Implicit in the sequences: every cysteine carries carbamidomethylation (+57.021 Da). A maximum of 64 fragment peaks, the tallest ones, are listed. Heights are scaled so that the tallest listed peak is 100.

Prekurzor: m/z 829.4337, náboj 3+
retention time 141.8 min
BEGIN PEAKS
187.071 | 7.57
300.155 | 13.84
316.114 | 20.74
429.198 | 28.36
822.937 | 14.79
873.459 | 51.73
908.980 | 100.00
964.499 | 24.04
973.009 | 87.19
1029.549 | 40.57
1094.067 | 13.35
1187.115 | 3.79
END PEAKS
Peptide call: LGEELQATTQAGERPILTCSALK
Match probability: 90%
Mods: only the fixed ones | Elemental formula: C105H180N30O37S | Mass error: -2.2 ppm | Matched intensity: 100% | Cleavages seen: 7 of 22 | Organism: Pseudomonas putida | Precursor neutral mass: 2485.279 Da
Labelled peaks: [(187.071, "internal GE"), (300.155, "b3+"), (316.114, "internal GEE"), (429.198, "b4+"), (822.937, "y15++"), (873.459, "y16++"), (908.980, "y17++"), (964.499, "y18-NH3++"), (973.009, "y18++"), (1029.549, "y19++"), (1094.067, "y20++"), (1187.115, "y22++")]

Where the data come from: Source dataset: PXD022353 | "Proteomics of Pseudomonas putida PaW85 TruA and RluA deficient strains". The sample derives from Pseudomonas putida KT2440. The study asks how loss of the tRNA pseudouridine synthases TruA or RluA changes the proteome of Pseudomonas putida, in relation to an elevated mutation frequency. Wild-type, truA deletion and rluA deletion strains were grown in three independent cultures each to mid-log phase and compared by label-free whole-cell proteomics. The sample: strain: PaW85 (KT2440 isogenic); material: whole cells; genotype: wild type; medium: M9 glucose + casamino acids; time: mid-log phase. Digestion: trypsin. Recorded on LTQ Orbitrap XL.